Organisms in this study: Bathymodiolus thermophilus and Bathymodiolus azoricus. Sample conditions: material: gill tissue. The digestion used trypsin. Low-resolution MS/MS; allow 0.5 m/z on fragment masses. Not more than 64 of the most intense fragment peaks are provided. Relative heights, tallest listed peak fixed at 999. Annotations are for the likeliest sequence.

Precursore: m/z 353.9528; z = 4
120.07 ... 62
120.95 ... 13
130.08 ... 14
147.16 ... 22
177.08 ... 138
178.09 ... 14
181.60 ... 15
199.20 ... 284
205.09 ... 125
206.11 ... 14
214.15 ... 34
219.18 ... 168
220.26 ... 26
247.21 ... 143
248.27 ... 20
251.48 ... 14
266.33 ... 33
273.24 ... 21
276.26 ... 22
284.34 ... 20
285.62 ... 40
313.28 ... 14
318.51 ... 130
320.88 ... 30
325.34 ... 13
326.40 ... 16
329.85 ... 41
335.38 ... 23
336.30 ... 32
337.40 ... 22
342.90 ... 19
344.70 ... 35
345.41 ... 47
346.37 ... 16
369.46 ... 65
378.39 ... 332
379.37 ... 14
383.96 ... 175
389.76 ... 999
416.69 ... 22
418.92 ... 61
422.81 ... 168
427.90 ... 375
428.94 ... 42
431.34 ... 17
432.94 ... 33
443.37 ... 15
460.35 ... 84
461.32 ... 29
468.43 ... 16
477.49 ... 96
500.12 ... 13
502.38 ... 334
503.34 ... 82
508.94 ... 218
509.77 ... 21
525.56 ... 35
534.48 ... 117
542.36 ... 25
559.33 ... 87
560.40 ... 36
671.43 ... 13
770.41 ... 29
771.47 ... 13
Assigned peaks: 389.76 (y10^3), 427.90 (y7^2), 378.39 (y6^2), 199.20 (y3^2), 508.94 (b9^2), 219.18 (a2), 422.81 (y11^3), 247.21 (b2), 534.48 (y9^2), 477.49 (y8^2), 559.33 (b5), 460.35 (b4), 329.85 (b6^2), 560.40 (b5 13C), 461.32 (b4 13C), 542.36 (b5-NH3), 147.16 (y1), 284.34 (y2)
Potential peptides:
  FVVNVVDKDLHK (0.99)
Elemental formula: C65H105N17O18 | Calculated monoisotopic mass: 1411.7823 Da | Error: -0.2 ppm | Matched intensity: 62% | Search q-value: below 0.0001 | Measured neutral mass: 1411.782 Da | Residues the ladder does not order: D7-D9